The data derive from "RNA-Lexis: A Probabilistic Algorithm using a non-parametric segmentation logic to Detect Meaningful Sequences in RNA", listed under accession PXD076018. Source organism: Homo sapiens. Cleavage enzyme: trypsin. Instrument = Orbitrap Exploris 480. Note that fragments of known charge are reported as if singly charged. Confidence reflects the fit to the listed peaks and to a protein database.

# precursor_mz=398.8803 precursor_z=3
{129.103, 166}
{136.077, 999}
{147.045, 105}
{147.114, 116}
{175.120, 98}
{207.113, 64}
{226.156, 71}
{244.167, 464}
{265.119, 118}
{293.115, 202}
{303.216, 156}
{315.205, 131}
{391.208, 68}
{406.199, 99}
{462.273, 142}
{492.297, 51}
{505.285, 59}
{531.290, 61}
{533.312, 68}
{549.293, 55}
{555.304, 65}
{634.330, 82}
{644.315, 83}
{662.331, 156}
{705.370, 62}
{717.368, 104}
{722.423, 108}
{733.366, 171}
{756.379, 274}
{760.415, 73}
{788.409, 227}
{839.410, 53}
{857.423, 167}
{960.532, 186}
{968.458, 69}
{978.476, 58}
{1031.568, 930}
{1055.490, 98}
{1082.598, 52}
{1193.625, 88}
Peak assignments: y1 (147.114), y2 (244.167), y3 (315.205), y4 (462.273), y5 (533.312), y9 (960.532), y10 (1031.568), b3 (391.208), b6 (662.331), b7 (733.366), y1-18 (129.103), y2-18 (226.156), b6-18 (644.315), a2 (207.113), a6 (634.330), a7 (705.370), imm Y (136.077)
Interpretation: YARPSSAFAPK
Chance of being right: 0.99
Modifications: none | Molecular formula: C55H83N15O15 | Precursor neutral mass: 1193.619 Da